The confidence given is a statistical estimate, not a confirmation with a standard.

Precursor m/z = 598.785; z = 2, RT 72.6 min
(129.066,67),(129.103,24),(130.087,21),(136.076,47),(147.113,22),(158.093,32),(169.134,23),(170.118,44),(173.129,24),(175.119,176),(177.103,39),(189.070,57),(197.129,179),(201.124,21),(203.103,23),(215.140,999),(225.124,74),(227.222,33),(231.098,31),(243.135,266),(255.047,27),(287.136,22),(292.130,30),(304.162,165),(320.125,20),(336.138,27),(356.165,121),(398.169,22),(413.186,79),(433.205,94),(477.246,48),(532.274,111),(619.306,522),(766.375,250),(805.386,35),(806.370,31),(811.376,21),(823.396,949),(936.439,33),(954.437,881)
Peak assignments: {"y1 +R": 175.119, "y2 +E": 304.162, "y3 +E": 433.205, "y4 +V": 532.274, "y5 +S": 619.306, "y6 +F": 766.375, "y7 +G": 823.396, "y8 +M": 954.437, "b2 +EI": 243.135, "y1-NH3": 158.093, "y2-NH3": 287.136, "y7-H2O": 805.386, "y7-NH3": 806.370, "b2-H2O": 225.124, "b3-H2O": 356.165, "b4-H2O": 413.186, "a2": 215.140, "internal-MG": 189.070, "internal-GFS": 292.130, "internal-MGF": 336.138}
Possible peptides:
1. EIMGFSVEER (secure, 99%)
Mods: none
Chemical formula: C51H81N13O18S
Intensity explained: 86%
Bonds covered: 8 of 9
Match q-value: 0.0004
Protein: Myosin-11a isoform X1 (myh11a, A0A8M9QFE6)
Residues: 341-350
Organism: Danio rerio
Precursor neutral mass: 1195.555 Da

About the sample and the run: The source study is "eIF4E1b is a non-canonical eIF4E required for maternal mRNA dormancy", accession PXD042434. Sample: Danio rerio. Cleavage enzyme: trypsin. Acquired with HCD fragmentation.